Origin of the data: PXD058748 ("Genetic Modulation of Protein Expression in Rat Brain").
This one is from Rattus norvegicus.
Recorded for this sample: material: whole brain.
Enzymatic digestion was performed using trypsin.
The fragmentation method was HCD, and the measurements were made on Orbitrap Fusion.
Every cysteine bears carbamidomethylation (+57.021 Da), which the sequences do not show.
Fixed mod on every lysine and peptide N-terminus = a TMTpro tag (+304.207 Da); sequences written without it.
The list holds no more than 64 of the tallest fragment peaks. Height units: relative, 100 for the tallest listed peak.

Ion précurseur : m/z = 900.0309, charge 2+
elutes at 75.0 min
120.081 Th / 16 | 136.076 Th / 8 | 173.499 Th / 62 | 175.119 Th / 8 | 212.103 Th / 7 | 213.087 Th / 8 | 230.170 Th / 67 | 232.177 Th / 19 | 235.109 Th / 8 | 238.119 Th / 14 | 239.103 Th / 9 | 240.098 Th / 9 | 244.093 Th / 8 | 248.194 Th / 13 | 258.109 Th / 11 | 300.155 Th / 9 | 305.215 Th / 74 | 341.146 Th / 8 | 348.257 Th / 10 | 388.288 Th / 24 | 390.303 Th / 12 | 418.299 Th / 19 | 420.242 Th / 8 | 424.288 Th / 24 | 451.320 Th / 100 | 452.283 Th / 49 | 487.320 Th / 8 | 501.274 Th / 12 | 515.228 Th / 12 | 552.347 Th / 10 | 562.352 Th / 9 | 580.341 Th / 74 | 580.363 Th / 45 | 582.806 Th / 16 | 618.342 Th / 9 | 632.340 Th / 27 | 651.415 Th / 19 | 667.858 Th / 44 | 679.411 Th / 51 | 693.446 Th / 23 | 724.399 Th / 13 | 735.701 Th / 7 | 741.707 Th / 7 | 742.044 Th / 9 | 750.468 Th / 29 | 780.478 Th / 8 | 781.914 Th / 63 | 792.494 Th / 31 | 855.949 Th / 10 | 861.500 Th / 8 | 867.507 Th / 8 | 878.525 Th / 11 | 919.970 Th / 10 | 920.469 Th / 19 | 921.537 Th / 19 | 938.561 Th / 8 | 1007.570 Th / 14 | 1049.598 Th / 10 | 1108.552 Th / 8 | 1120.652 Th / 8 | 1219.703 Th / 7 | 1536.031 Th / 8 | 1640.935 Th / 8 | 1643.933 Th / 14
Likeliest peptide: FQVLEQGLEK
Match confidence: 0.99
Other possibilities: -
Molecular formula: C70[13C]14H137N15[15N]4O23
Precursor mass error: -0.7 ppm
Backbone bonds with an ion: 9 of 9
Source protein: Olfactomedin-like protein 1 (Olfml1, Q66H86)
Position in protein: 39-48
Organism: Rattus norvegicus
Order not shown by the fragments: none
Peak identities: y1 = 451.320, b2 = 580.341, whole tag = 305.215, b3 = 679.411, b1 = 452.283, y2 = 580.363, b4 = 792.494, y4 = 750.468, a1 = 424.288, y3 = 693.446, a3 = 651.415, b5 = 921.537, F immonium = 120.081, y6 = 1007.570, y5 = 878.525, internal-EQ = 258.109, b6 = 1049.598, a2 = 552.347, y2-H2O = 562.352, internal-GLE = 300.155, internal-EQ-H2O = 240.098, y7 = 1120.652, y5-NH3 = 861.500, b8 = 1219.703